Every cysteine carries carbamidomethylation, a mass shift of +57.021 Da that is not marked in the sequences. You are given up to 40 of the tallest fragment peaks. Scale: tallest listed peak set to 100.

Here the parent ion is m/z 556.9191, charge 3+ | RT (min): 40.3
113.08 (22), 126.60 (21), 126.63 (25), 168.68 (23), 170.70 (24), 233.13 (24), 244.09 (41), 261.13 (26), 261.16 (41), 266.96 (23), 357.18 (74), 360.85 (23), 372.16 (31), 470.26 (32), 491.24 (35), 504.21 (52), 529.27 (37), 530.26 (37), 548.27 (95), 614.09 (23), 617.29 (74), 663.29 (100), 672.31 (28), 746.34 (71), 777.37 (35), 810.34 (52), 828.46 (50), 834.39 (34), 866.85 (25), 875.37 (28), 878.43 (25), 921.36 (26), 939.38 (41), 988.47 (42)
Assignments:
y(2) +NK	261.16
y(4) +TE	491.24
y(5) +G	548.27
y(6) +D	663.29
y(7) +M[Oxidation]	810.34
y(8) +E	939.38
b(3) +IDQ	357.18
b(4) +L	470.26
b(5) +M[Oxidation]	617.29
y(5)-H2O	530.26
y(8)-CH4SO	875.37
y(8)-H2O	921.36
int LM[Oxidation]-CO	233.13
int DQ	244.09
int LM[Oxidation]	261.13
int DQLM[Oxidation]	504.21
Best candidate: IDQLM[Oxidation]IEM[Oxidation]DGTENK (99%)
Modifications: oxidation on M5 and oxidation on M8 | Theoretical neutral mass: 1667.7382 Da | Error: -1.7 ppm | Matched intensity: 58% | Backbone bonds with an ion: 9 of 13

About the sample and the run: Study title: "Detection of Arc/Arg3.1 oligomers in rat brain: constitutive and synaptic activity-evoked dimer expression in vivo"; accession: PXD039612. The sample is from Rattus norvegicus. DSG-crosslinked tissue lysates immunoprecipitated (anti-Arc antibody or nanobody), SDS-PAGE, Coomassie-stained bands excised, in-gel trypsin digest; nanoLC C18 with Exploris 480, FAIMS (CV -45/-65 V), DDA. Proteins were subjected to digestion with trypsin. Acquisition: HCD on Orbitrap Exploris 480.